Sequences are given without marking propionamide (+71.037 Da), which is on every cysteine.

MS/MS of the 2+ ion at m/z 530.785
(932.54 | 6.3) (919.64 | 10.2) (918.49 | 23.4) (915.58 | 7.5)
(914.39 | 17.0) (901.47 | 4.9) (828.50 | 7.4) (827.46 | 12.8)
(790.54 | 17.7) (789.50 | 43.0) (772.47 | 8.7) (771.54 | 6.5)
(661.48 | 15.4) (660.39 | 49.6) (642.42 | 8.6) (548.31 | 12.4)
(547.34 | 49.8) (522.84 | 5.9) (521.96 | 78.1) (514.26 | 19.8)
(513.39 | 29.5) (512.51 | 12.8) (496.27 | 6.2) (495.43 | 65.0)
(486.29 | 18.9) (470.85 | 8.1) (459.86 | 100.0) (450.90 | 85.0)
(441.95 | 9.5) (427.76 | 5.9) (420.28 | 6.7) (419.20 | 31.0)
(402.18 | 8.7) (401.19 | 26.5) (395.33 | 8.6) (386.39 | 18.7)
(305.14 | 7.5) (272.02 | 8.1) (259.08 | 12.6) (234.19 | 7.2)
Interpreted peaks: 234.19 (y2+ +SK); 305.14 (y3+ +A); 419.20 (y4+ +N); 547.34 (y5+ +K); 660.39 (y6+ +I); 789.50 (y7+ +E); 395.33 (y7++); 918.49 (y8+ +E); 459.86 (y8++); 495.43 (y9++ +A); 272.02 (b3+ +AAE); 401.19 (b4+ +E); 514.26 (b5+ +I); 827.46 (b8+ +KNA); 914.39 (b9+ +S); 771.54 (y7-H2O+); 772.47 (y7-NH3+); 386.39 (y7-H2O++); 901.47 (y8-NH3+); 450.90 (y8-H2O++); 486.29 (a5+ or y9-H2O++); 642.42 (b6+ or y6-H2O+); 521.96 (p-H2O++); 420.28 (y4+ iso1); 548.31 (y5+ iso1); 661.48 (y6+ iso1); 790.54 (y7+ iso1); 828.50 (b8+ iso1); 915.58 (b9+ iso1); 919.64 (y8+ iso1)
Candidate: AAEEIKNASK
Est. probability: 99%
Mods: none; Chemical formula: C44H77N13O17; Calculated mass: 1059.5560 Da; Share of listed intensity explained: 88%; Bond coverage: 9 of 9; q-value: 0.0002

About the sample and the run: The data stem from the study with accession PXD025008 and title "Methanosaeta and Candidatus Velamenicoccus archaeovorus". Sample conditions: run type: fraction series; organism: Methanosaeta and Candidatus Velamenicoccus archaeovorus (enrichment culture); material: cells; medium: methanogenic medium with limonene as carbon source; extract: 10 000 S pellet (10kS cells); fraction: gel slice 04. Proteins were subjected to digestion with trypsin. Measured on LTQ Orbitrap Velos (CID). Low-resolution MS/MS; allow 0.5 m/z on fragment masses.